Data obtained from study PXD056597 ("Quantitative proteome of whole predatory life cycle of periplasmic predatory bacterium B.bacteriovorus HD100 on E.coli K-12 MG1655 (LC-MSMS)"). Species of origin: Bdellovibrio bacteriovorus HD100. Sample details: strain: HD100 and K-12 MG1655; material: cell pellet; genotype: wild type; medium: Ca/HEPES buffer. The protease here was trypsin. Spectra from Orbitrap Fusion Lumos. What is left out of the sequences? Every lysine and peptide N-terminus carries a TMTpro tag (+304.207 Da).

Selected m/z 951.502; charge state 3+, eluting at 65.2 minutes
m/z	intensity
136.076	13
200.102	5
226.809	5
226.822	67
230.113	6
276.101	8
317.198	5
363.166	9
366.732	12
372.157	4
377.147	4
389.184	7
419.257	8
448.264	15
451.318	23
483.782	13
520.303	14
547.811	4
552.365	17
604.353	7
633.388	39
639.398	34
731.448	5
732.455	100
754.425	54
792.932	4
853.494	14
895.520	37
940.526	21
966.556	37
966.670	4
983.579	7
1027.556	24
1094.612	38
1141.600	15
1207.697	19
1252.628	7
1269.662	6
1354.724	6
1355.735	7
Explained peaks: b4 732.455; y4 754.425; b3 633.388; b7 1094.612; b5 895.520; b6 966.556; y3 639.398; y7 1027.556; y1 451.318; y6 940.526; b8 1207.697; y2 552.365; y8 1141.600; y5 853.494; b2 520.303; imm. Y 136.076; int(YAQ) 363.166; int(M(ox)Q) 276.101; b1 419.257; int(QLM(ox)) 389.184; b9 iso1 1355.735; y9-NH3 1252.628; b9 1354.724; int(QT) 230.113; y9 1269.662; int(AQ) 200.102; int(M(ox)QT) 377.147
Rank 1: NTLVYAQLM(ox)QTQNSSVDSTK
ID confidence: 99%
Modified residues: oxidation on M9
Calculated monoisotopic mass: 2851.4883 Da
Order not shown by the fragments: Q10-T11